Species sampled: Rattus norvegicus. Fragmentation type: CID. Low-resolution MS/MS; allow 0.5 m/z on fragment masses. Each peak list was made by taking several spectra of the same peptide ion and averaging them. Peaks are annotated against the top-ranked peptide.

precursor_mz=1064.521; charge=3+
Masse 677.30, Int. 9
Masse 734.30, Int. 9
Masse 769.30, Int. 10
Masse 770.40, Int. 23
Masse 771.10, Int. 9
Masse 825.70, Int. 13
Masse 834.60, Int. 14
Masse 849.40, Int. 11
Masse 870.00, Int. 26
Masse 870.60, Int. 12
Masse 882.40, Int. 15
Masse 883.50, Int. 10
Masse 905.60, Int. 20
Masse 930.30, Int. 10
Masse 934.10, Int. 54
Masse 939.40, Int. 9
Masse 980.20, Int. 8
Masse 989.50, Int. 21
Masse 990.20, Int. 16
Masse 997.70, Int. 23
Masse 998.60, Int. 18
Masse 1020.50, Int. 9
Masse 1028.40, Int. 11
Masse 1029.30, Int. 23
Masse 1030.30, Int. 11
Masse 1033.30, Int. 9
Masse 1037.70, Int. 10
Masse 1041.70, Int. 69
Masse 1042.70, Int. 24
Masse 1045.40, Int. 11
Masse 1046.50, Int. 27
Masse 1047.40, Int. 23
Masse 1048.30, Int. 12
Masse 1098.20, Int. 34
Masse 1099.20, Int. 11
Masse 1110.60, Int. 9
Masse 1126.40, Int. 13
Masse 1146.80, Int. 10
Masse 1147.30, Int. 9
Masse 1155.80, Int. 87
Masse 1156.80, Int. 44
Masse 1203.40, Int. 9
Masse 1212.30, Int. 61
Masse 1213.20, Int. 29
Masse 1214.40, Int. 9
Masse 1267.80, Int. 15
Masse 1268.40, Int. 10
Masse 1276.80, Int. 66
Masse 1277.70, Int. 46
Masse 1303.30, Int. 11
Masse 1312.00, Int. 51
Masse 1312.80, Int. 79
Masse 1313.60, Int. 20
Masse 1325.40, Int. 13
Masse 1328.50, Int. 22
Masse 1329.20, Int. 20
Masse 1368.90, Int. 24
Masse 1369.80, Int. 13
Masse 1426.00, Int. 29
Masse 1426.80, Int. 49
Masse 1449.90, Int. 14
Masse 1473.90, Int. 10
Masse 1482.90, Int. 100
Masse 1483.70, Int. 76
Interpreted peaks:
* 734.30 = y(7)
* 849.40 = y(8)
* 834.60 = y(14)++
* 870.00 = y(15)++
* 905.60 = y(16)++
* 934.10 = y(17)++
* 1041.70 = y(19)++
* 1098.20 = y(20)++
* 1155.80 = y(21)++
* 1212.30 = y(22)++
* 1276.80 = y(23)++
* 1312.00 = y(24)++
* 1368.90 = y(25)++
* 1482.90 = y(27)++
* 769.30 = b(7)
* 882.40 = b(8)
* 1110.60 = b(10)
* 997.70 = b(9) or y(18)++
* 883.50 = b(8) iso1
Plausible peptides: {"VQLDLAEIDLSQGAAQWYDLIDDRDKGGS": "99%"}
Mods: none
Explained intensity: 44%
Backbone bonds with an ion: 14 of 28
Protein's organism: Rattus norvegicus
Stretches of unproven order: V1-Q2, L3-D4, S11-Q12, Q16-I21, D23-S29